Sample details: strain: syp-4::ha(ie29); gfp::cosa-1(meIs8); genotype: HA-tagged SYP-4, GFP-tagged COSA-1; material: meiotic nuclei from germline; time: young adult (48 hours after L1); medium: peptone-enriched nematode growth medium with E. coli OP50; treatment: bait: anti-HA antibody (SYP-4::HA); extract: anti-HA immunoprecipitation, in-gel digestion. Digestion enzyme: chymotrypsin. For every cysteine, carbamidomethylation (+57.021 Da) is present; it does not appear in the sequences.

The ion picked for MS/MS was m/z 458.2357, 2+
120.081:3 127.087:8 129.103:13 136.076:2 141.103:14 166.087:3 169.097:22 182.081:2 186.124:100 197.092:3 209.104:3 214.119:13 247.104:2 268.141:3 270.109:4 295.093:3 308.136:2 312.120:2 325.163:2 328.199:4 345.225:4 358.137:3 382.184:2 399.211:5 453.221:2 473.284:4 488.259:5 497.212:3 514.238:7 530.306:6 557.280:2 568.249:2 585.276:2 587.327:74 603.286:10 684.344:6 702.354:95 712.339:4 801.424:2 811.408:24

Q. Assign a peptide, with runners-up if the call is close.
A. NVDGGQRAV (confidence 99%)

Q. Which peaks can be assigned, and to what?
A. 186.124 is a2; 197.092 is b2-NH3; 214.119 is b2; 312.120 is b3-NH3; 328.199 is y3-NH3; 345.225 is y3; 358.137 is int. DGGQ; 399.211 is int. GGQR; 473.284 is y4; 530.306 is y5; 587.327 is y6; 684.344 is y7-H2O; 702.354 is y7; 801.424 is y8